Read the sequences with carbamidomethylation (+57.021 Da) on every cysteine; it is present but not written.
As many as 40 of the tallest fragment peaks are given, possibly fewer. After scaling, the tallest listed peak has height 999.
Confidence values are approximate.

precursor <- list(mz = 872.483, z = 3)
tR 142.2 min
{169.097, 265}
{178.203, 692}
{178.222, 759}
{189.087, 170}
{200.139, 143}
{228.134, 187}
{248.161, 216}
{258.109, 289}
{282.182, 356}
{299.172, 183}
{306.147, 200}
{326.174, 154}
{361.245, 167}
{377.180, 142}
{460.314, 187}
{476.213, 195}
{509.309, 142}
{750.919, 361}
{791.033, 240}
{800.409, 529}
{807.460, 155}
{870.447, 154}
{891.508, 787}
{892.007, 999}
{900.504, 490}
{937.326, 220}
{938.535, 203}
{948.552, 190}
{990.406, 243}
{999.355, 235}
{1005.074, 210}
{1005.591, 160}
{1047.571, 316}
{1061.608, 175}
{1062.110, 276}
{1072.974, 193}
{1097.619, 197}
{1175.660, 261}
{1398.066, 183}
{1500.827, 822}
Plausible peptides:
1) TSSFALNLPALPEVKFPEVDVLTK (near certain, 99%)
Elemental formula: C122H195N27O36 | Theoretical neutral mass: 2614.4258 Da | Matched intensity: 63% | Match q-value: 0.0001 | Precursor neutral mass: 2614.427 Da
Annotated peaks:
m/z 169.097: internal PA
m/z 189.087: b2
m/z 200.139: internal LN-CO
m/z 228.134: internal LN
m/z 248.161: y2
m/z 258.109: b3-H2O
m/z 282.182: internal LPA
m/z 299.172: internal ALN
m/z 306.147: internal SFA
m/z 326.174: internal PEV
m/z 361.245: y3
m/z 460.314: y4
m/z 476.213: b5-H2O
m/z 750.919: y13²⁺
m/z 807.460: y14²⁺
m/z 891.508: y16²⁺
m/z 892.007: y16²⁺+i
m/z 900.504: y8
m/z 1005.074: y18²⁺
m/z 1047.571: y9
m/z 1061.608: y19²⁺
m/z 1062.110: y19²⁺+i
m/z 1175.660: y10
m/z 1500.827: y13

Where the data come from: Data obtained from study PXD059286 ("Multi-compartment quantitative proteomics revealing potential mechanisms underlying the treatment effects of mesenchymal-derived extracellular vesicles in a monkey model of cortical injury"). Source organism: Macaca mulatta. Aged female rhesus monkeys received a cortical injury to the hand area of primary motor cortex and were given intravenous vehicle (PBS) or mesenchymal stromal cell-derived extracellular vesicles; brain tissue, CSF and plasma proteomes were profiled over time. These runs are depleted plasma collected 14 days after injury, before the second infusion, from six monkeys. Sample details: material: depleted plasma; health: cortical injury of primary motor cortex; time: 14 days after injury (before second infusion). The peptides come from proteins digested with trypsin. Mass spectrometer: Orbitrap Fusion Lumos. Fragmentation method: HCD.